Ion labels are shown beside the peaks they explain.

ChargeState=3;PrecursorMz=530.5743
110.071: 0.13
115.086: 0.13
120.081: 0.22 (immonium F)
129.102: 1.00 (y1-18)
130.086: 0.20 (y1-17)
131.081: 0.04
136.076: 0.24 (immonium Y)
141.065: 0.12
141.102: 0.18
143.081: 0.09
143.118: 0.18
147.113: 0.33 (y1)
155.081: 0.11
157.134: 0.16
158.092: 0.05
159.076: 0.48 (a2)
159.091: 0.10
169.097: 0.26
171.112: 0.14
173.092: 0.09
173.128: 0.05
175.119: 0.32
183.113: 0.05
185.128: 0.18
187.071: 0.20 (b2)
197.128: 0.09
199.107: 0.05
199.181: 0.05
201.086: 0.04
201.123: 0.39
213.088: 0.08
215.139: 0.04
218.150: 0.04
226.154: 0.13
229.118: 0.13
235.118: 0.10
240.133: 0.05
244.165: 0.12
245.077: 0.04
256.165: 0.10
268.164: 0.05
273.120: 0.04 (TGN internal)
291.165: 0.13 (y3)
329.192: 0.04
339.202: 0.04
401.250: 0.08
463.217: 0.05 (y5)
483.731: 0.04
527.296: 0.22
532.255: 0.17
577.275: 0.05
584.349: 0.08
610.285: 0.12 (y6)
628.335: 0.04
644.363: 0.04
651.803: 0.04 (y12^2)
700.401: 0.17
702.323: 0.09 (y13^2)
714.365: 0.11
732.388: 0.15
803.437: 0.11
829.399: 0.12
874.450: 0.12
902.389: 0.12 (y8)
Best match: DATGNTKYEFGDGSK - 99%
Modified residues: none
Share of listed intensity explained: 37%
Bond coverage: 7 of 14
Protein match: Uncharacterized protein (PANT1444_LOCUS12939, A0A7S0EUG5)
Organism: Phaeocystis antarctica

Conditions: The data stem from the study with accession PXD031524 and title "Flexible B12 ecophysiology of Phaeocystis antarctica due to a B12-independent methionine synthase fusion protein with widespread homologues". This sample is of Phaeocystis antarctica origin. enzyme=trypsin. Mass spectrometer used: Q Exactive.